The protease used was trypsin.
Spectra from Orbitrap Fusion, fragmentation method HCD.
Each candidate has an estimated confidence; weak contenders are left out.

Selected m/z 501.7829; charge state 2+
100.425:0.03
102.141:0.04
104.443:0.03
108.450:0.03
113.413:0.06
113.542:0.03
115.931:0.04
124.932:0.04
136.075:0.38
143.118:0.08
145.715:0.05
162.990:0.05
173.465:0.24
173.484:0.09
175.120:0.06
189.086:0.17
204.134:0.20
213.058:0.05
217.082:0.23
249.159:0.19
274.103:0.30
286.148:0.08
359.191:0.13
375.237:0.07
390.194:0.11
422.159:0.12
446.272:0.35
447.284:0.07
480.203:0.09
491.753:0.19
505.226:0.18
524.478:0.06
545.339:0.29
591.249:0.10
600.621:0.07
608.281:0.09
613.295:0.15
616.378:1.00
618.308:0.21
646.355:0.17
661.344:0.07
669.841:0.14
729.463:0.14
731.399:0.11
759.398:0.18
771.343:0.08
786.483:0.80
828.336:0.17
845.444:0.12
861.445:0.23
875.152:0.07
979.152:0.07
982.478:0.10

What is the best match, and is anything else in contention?
- SEGIAVASLR (confidence 99%)

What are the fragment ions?
m/z 175.12: y1
m/z 375.24: y3
m/z 446.27: y4
m/z 545.34: y5
m/z 616.38: y6
m/z 729.46: y7
m/z 786.48: y8
m/z 217.08: b2
m/z 274.10: b3
m/z 189.09: a2
Apparently also in the isolation window: YLNEHNILDGEGK [z=3] - y2 204.13, y5 505.23, y6 618.31, y7 731.40, b6 771.34